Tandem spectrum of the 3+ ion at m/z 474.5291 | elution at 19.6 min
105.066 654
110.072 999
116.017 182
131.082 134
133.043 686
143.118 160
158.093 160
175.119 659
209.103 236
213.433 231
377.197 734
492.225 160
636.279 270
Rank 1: SC[+57.0215]AHGIC[+57.0215]GSDAMR
Conf.: 90%
Competing matches: n/a
Modified residues: carbamidomethylation on C2 and carbamidomethylation on C7
Molecular formula: C53H88N20O20S3
Precursor neutral mass: 1420.565 Da
Order not shown by the fragments: S1-C7, G8-S9, A11-M12
Fragment annotation: imm(H) at 110.072 | imm(C(cam)) at 133.043 | y1-NH3 at 158.093 | y1 at 175.119 | AH internal at 209.103 | y3 at 377.197 | y4 at 492.225 | y6 at 636.279

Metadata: In terms of species, the sample is from Microbacterium sp. LEw-1055. Conditions of this sample: strain: Viu22. The digestion used trypsin. Analysis was carried out on Q Exactive HF.